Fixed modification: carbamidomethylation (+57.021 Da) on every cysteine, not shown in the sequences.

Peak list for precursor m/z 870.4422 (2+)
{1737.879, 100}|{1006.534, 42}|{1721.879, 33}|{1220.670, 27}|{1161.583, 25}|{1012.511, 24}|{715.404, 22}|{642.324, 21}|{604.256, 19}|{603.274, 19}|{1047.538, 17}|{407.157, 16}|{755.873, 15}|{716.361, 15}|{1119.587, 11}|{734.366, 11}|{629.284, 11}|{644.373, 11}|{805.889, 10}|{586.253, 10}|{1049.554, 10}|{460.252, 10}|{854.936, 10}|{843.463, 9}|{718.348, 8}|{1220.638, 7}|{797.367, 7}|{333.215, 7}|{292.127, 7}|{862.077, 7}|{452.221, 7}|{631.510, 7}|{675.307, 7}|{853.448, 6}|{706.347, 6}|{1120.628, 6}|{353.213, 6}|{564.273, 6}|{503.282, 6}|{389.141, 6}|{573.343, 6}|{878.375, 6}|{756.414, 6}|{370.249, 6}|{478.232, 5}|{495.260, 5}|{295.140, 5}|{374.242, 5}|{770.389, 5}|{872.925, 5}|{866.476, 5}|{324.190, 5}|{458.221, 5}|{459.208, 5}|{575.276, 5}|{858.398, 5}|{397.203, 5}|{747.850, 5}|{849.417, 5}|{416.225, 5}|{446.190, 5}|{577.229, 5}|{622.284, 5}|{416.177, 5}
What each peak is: y5 at 460.252; y6 at 573.343; y7 at 644.373; y8 at 715.404; y9 at 843.463; y10 at 1006.534; y12 at 1220.670; b2 at 292.127; b3 at 407.157; b6 at 734.366; y10-NH3++ at 495.260; b3-H2O at 389.141; b5-H2O at 603.274; b5-NH3 at 604.256; b6-H2O at 716.361
Interpretation: QYDLTIYQAAINAGAK
Posterior probability: 90%
Modifications: none
Molecular formula: C78H122N20O25
Calculated mass: 1738.8890 Da
Precursor error: -11.0 ppm
Intensity explained: 31%
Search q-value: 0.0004
Precursor neutral mass: 1738.870 Da
Order not shown by the fragments: Q1-Y2, T5-I6, N12-K16

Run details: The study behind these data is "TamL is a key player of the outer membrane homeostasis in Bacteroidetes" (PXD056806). Taxonomy: Flavobacterium johnsoniae. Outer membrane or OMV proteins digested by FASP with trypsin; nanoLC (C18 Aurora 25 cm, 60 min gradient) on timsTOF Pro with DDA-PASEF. Recorded for this sample: medium: CYE medium. Protein digestion was performed with trypsin. For these measurements the instrument was timsTOF Pro.